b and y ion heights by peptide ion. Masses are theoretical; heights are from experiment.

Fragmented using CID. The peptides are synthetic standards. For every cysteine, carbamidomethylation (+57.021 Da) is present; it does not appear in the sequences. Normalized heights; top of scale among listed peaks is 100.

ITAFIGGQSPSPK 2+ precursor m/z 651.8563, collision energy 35
1088.573[12.00] [y11+]
1059.547[7.00] [b11+]
1017.536[13.00] [y10+]
875.462[9.00] [b9+]
870.468[34.01] [y9+]
788.430[10.00] [b8+]
757.384[100.00] [y8+]
700.362[21.00] [y7+]
643.341[23.00] [y6+]
603.350[8.00] [b6+]
595.314[4.00] [y12++]
546.329[26.00] [b5+]
544.790[12.00] [y11++]
515.282[16.00] [y5+]
509.272[3.00] [y10++]
435.738[3.00] [y9++]
433.245[24.00] [b4+]
428.250[11.00] [y4+]
331.198[1.00] [y3+]
286.176[2.00] [b3+]
244.166[4.00] [y2+]
215.139[2.00] [b2+]

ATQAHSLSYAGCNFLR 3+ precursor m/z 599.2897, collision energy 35
1087.517[6.00] [b11+]
1030.495[11.00] [b10+]
1000.467[3.00] [y8+]
959.458[11.00] [b9+]
837.404[24.00] [y7+]
812.388[23.00] [y14++]
811.375[35.01] [b15++]
796.395[13.00] [b8+]
766.366[100.00] [y6+]
754.833[20.00] [b14++]
748.359[4.00] [y13++]
712.841[6.00] [y12++]
709.345[33.01] [y5+]
681.299[8.00] [b13++]
644.311[1.00] [y11++]
624.277[7.00] [b12++]
549.314[21.00] [y4+]
544.253[29.00] [y9++]
515.751[68.02] [b10++]
509.247[5.00] [b5+]
500.737[22.00] [y8++]
480.233[28.00] [b9++]
435.271[10.00] [y3+]
419.205[16.00] [y7++]
398.701[2.00] [b8++]
383.687[15.00] [y6++]
355.185[11.00] [b7++]
301.151[1.00] [b3+]
288.203[8.00] [y2+]
218.139[1.00] [y3++]
175.119[3.00] [y1+]

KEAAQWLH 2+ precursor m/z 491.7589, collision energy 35
854.416[70.51] [y7+]
827.441[100.00] [b7+]
725.373[56.40] [y6+]
714.357[14.10] [b6+]
654.336[19.23] [y5+]
583.299[7.69] [y4+]
528.278[7.69] [b5+]
455.240[38.45] [y3+]
427.711[5.13] [y7++]
414.224[1.28] [b7++]
400.219[6.41] [b4+]
363.190[3.85] [y6++]
357.682[2.56] [b6++]
329.182[6.41] [b3+]
327.672[1.28] [y5++]
269.161[10.25] [y2+]
258.145[6.41] [b2+]
156.077[53.86] [y1+]

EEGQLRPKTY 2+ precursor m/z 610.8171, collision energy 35
1039.553[2.00] [b9+]
962.542[30.00] [y8+]
938.505[50.00] [b8+]
905.520[4.00] [y7+]
810.410[3.00] [b7+]
777.462[43.99] [y6+]
713.358[77.98] [b6+]
664.378[52.00] [y5+]
557.257[13.00] [b5+]
546.296[60.99] [y9++]
520.280[77.98] [b9++]
508.277[68.99] [y4+]
481.775[100.00] [y8++]
469.756[15.00] [b8++]
453.264[4.00] [y7++]
444.173[7.00] [b4+]
411.224[3.00] [y3+]
357.182[1.00] [b6++]
332.692[1.00] [y5++]
316.114[1.00] [b3+]
283.129[34.01] [y2+]
259.092[4.00] [b2+]
182.081[8.00] [y1+]

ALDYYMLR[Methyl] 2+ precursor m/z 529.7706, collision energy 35
874.413[100.00] [y6+]
870.407[14.00] [b7+]
759.386[28.00] [y5+]
757.323[9.00] [b6+]
626.282[13.00] [b5+]
596.323[46.00] [y4+]
494.252[9.00] [y7++]
463.219[20.00] [b4+]
437.710[15.00] [y6++]
433.259[21.00] [y3+]
380.197[2.00] [y5++]
302.219[21.00] [y2+]
300.155[21.00] [b3+]
189.135[10.00] [y1+]
185.128[16.00] [b2+]

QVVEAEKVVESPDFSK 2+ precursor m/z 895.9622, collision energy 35
1563.790[13.05] [y14+]
1464.722[13.05] [y13+]
1410.711[17.40] [b13+]
1335.679[21.74] [y12+]
1264.642[21.74] [y11+]
1198.631[13.05] [b11+]
1135.599[39.14] [y10+]
1111.599[43.48] [b10+]
1007.504[56.54] [y9+]
982.557[17.40] [b9+]
908.436[60.89] [y8+]
883.488[17.40] [b8+]
831.933[13.05] [y15++]
822.909[8.70] [b15++]
809.368[43.48] [y7+]
784.420[8.70] [b7+]
782.399[47.83] [y14++]
732.864[8.70] [y13++]
680.325[100.00] [y6+]
668.343[17.40] [y12++]
656.325[21.74] [b6+]
593.293[39.14] [y5+]
527.282[4.35] [b5+]
456.245[8.70] [b4+]
381.213[34.79] [y3+]